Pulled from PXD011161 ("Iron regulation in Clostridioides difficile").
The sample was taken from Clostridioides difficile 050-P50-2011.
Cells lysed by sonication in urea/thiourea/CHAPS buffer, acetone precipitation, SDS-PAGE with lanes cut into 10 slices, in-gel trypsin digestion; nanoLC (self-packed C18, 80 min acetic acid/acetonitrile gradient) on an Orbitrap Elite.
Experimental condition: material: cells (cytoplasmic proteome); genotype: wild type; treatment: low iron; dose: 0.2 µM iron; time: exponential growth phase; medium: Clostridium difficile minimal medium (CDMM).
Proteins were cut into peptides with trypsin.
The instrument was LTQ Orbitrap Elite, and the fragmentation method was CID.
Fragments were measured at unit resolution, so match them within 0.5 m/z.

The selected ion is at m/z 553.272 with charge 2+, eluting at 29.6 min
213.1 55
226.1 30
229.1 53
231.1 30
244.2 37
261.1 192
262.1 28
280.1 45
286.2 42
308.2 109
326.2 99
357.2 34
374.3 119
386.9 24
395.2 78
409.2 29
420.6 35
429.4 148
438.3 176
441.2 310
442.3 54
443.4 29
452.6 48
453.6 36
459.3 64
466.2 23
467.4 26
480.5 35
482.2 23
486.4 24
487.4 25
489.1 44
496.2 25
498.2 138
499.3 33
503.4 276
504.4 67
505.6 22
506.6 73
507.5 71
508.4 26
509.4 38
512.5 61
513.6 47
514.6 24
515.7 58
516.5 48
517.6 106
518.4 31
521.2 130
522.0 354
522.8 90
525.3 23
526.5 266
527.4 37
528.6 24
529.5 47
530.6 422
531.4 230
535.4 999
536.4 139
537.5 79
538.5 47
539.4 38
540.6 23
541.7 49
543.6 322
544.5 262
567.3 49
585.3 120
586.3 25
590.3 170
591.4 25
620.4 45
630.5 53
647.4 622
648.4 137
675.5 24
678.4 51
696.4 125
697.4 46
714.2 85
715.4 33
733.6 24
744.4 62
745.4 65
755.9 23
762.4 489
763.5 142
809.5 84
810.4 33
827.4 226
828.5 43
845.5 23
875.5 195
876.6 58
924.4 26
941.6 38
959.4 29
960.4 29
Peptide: ETLDGSEINK [very strong, 99%]
Formula: C45H76N12O20
Theoretical neutral mass: 1104.5299 Da
Cleavages seen: 7 of 9
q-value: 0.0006
Measured neutral mass: 1104.529 Da
Stretches of unproven order: E1-T2, N9-K10
Matched peaks:
  213.1 b2-18
  231.1 b2
  244.2 y2-17
  261.1 y2
  326.2 b3-18
  357.2 y3-17
  374.3 y3
  429.4 y8-18^2
  438.3 y8^2
  441.2 b4-18
  442.3 b4-18 isotope
  459.3 b4
  498.2 b5-18
  499.3 b5-18 isotope
  503.4 y4
  504.4 y4 isotope
  585.3 b6-18
  586.3 b6-18 isotope
  590.3 y5
  591.4 y5 isotope
  647.4 y6
  648.4 y6 isotope
  744.4 y7-18
  745.4 y7-17
  762.4 y7
  763.5 y7 isotope
  827.4 b8-18
  828.5 b8-18 isotope
  845.5 b8
  875.5 y8
  876.6 y8 isotope
  941.6 b9-18